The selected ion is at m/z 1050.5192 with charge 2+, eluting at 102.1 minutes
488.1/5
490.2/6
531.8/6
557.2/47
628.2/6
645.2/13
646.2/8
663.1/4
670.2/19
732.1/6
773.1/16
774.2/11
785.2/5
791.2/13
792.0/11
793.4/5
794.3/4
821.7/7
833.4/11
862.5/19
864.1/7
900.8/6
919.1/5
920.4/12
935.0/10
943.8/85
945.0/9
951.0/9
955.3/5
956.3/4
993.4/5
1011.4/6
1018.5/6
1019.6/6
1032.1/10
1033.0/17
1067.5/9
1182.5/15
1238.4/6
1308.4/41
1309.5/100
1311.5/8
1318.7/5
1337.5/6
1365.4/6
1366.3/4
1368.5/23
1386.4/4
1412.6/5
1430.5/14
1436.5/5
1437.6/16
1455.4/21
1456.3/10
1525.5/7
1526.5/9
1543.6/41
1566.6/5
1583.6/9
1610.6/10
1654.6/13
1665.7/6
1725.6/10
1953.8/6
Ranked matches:
- FNIAAQSGEDFSYLPAIEK, probability 0.99
Mass error: +1.3 ppm | Explained intensity: 40% | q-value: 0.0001 | Neutral mass: 2099.024 Da | Order not fixed by the main ion series: F1-I3, P15-E18
Labelled peaks:
| m/z | ion |
|---|---|
| 557.2 | y5 |
| 670.2 | y6 +L |
| 833.4 | y7 +Y |
| 920.4 | y8 +S |
| 1067.5 | y9 +F |
| 1182.5 | y10 +D |
| 1311.5 | y11 +E |
| 1368.5 | y12 +G |
| 1455.4 | y13 +S |
| 1583.6 | y14 +Q |
| 1654.6 | y15 +A |
| 1725.6 | y16 +A |
| 645.2 | b6 |
| 732.1 | b7 +S |
| 1430.5 | b13 |
| 1543.6 | b14 +L |
| 1953.8 | b18 |
| 1437.6 | y13-18 |
| 1566.6 | y14-17 |
| 628.2 | b6-17 |
| 1412.6 | b13-18 |
| 1525.5 | b14-18 |
| 1526.5 | b14-17 |
| 1456.3 | y13 isotope |

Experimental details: The proteins underwent trypsin digestion. Mass spectrometer Orbitrap Fusion Lumos, fragmentation CID. The fragment scans are low resolution (about ±0.5 m/z).